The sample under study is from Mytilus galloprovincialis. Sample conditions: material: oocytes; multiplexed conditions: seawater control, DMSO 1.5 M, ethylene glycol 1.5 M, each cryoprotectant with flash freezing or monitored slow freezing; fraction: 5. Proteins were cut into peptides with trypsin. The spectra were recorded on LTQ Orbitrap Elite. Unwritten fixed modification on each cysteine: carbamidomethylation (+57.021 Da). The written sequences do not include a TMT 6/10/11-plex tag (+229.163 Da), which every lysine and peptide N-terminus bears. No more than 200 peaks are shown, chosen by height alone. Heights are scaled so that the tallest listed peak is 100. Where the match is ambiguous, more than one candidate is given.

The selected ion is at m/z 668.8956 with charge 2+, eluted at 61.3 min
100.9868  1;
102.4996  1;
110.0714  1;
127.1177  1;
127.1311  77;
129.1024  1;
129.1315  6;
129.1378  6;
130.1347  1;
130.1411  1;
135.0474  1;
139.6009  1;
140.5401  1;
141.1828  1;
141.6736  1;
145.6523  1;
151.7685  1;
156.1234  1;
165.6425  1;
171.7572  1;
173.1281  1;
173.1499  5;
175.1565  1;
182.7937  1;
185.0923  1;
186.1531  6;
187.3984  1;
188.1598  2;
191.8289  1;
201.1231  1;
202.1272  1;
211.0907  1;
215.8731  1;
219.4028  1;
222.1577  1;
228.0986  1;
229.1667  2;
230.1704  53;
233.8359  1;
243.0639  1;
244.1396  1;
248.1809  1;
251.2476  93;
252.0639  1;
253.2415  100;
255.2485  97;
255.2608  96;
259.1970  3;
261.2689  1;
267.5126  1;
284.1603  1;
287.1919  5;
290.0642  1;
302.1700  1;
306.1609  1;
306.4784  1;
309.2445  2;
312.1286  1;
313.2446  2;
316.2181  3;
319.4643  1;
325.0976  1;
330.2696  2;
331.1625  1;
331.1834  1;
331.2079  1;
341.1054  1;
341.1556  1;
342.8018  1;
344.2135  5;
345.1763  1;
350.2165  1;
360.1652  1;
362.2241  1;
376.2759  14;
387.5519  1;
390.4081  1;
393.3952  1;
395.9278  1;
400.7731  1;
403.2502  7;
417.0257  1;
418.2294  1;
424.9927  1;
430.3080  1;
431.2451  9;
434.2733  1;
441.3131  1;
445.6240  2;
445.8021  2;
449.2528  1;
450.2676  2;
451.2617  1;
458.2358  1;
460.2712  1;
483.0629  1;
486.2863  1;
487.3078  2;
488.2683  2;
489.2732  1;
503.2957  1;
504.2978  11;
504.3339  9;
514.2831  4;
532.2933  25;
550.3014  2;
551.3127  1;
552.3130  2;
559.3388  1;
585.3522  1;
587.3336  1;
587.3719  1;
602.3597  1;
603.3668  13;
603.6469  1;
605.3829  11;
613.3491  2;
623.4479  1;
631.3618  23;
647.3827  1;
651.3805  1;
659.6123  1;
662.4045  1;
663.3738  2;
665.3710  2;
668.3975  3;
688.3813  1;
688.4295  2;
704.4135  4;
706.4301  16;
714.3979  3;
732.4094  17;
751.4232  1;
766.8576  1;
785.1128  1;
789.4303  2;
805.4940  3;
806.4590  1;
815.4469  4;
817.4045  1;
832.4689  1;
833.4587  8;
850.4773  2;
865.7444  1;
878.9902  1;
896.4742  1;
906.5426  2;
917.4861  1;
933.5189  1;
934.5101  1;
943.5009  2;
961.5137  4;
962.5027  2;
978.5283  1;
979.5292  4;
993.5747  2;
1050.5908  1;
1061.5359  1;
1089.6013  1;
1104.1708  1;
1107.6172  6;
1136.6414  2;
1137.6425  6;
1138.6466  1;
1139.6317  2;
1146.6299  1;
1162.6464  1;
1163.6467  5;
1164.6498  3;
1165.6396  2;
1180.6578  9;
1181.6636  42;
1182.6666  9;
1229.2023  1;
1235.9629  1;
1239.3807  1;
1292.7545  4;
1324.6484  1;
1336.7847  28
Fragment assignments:
- 376.28: y(1) +K
- 504.33: y(2) +Q
- 605.38: y(3) +T
- 706.43: y(4) +T
- 805.49: y(5) +V
- 403.25: y(5)++
- 906.54: y(6) +T
- 993.57: y(7) +S
- 1050.59: y(8) +G
- 287.19: b(1) +G
- 344.21: b(2) +G
- 431.25: b(3) +S
- 532.29: b(4) +T
- 631.36: b(5) +V
- 732.41: b(6) +T
- 833.46: b(7) +T
- 961.51: b(8) +Q
- 487.31: y(2)-NH3
- 587.37: y(3)-H2O
- 514.28: b(4)-H2O
- 613.35: b(5)-H2O
- 714.40: b(6)-H2O
- 815.45: b(7)-H2O
- 943.50: b(8)-H2O
- 259.20: a(1)
- 316.22: a(2)
- 504.30: a(4)
- 603.37: a(5)
- 704.41: a(6)
- 933.52: a(8)
- 1336.78: precursor
- 284.16: internal-TVT-H2O
- 302.17: internal-TVT
- 331.16: internal-TTQ
- 345.18: internal-GSTV
- 230.17: whole tag
- 127.13: reporter
- 129.13: reporter
- 129.14: reporter
- 130.13: reporter
- 130.14: reporter
Rank 1: GGSTVTTQK
Confidence in the match: 99%
PTMs: only the fixed ones
Chemical formula: C51[13C]8H103N13[15N]2O19
Precursor mass error: +0.2 ppm
Bonds covered: 8 of 8
From protein: Ubiquinol-cytochrome c reductase core subunit 2 (MGAL_10B022994, A0A8B6BL03)
Protein positions: 247-255
Order not fixed by the main ion series: none